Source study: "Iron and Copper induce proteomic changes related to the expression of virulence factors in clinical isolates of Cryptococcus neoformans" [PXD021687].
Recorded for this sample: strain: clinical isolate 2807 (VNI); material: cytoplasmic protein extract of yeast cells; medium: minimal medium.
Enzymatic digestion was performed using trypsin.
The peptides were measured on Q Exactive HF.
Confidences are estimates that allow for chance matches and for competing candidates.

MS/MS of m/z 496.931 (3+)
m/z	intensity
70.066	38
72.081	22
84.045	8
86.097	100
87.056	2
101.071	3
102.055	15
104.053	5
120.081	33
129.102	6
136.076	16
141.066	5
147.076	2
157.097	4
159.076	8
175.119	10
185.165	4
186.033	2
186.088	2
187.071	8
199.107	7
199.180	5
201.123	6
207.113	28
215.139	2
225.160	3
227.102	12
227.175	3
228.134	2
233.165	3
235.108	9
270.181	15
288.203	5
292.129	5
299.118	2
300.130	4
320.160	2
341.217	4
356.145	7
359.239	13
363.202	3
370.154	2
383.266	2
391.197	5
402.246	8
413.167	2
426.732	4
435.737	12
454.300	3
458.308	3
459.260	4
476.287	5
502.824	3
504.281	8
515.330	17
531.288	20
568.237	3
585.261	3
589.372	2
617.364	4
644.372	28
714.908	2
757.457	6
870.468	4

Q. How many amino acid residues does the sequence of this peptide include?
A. Residue count: 13.

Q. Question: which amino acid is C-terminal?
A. Arginine, written R.

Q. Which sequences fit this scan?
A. GENGQVFLLENLR
Confidence: secure
Could also be: none close

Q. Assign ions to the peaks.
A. 175.119: y1, 288.203: y2, 402.246: y3, 531.288: y4, 644.372: y5, 757.457: y6, 187.071: b2, 585.261: b6, 568.237: b6-NH3, 159.076: a2, 186.088: int GQ, 199.180: int LL-CO, 227.175: int LL, 228.134: int QV, 300.130: int NGQ, 72.081: V immonium, 84.045: E-H2O immonium, 86.097: L/I immonium, 87.056: N immonium, 101.071: Q immonium, 102.055: E immonium, 120.081: F immonium
Looks chimeric with: AYGVLLPEEGVALR (3+), giving 235.108: b2, 292.129: b3, 359.239: y3, 391.197: b4, 458.308: y4, 504.281: b5, 515.330: y5, 617.364: b6, 870.468: y8